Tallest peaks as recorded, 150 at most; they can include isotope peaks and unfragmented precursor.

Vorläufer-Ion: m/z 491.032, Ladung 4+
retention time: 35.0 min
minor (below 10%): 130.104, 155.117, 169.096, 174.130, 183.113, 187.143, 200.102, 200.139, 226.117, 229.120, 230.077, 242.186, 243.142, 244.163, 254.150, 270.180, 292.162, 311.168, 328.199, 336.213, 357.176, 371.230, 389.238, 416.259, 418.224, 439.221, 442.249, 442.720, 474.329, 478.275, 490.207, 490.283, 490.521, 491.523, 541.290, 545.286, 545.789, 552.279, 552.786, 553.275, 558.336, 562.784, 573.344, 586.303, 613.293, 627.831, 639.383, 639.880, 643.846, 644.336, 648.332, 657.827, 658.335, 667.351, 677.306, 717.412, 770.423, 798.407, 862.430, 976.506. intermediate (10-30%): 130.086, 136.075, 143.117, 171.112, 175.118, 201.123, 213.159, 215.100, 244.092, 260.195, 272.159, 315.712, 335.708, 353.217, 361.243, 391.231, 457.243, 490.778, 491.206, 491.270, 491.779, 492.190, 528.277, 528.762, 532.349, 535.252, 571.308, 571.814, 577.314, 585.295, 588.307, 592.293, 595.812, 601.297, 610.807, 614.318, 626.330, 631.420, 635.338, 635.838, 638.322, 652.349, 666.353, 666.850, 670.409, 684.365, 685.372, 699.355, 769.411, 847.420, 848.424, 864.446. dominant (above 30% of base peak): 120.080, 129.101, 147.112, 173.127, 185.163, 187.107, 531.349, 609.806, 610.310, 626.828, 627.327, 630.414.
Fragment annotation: y1 +K = 147.112, y2 +I = 260.195, y3 +T = 361.243, y4 +I = 474.329, y5 +G = 531.349, y6 +V = 630.414, y6(2+) = 315.712, y11(2+) = 639.383, y13(2+) +GV = 717.412, b2 +KA = 200.139, b3 +Q = 328.199, b4 +E = 457.243, b4(2+) = 229.120, b5 +A = 528.277, b6 +G = 585.295, b7 +V = 684.365, b8 +Y = 847.420, b10(2+) +KN = 545.286, b11(2+) +E = 609.806, b12(2+) +I = 666.353, y1-H2O = 129.101, y1-NH3 = 130.086, y2-H2O = 242.186, b2-NH3 = 183.113, b3-NH3 = 311.168, b4-H2O = 439.221, b11-NH3(2+) = 601.297, b12-NH3(2+) = 657.827, internal GIT-H2O = 254.150, internal IVG = 270.180, internal GIT = 272.159, internal NEI = 357.176, internal VGIT = 371.230, internal VYK = 391.231, internal YKNE = 535.252, Y immonium = 136.075, y1-H2O+i = 130.104, y5+i = 532.349, b10(2+)+i = 545.789, b6+i = 586.303, b11(2+)+i = 610.310, b11(2+)+2i = 610.807, y6+i = 631.420, y11(2+)+i = 639.880, b12-NH3(2+)+i = 658.335, b12(2+)+i = 666.850, b12(2+)+2i = 667.351, b7+i = 685.372, b8+i = 848.424
Peptide matches:
1. KAQEAGVYKNEIVGITIK (99%)
Modified residues: none
Intensity explained: 48%
Cleavages seen: 15 of 17
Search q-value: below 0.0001
Protein: 3-ketoacyl-CoA thiolase, mitochondrial (acaa-2, O45552)
Protein positions: 191-208
Species: Caenorhabditis elegans
Order taken from the database: K1-A2, K9-N10

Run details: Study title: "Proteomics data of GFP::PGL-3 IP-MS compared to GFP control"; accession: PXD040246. The sample analysed here came from Caenorhabditis elegans. Sample conditions: material: embryos; treatment: heat stress (26 °C); extract: GFP-Trap immunoprecipitation. The protease here was trypsin. The mass spectrometer used was Orbitrap Exploris 480, with HCD as the fragmentation method.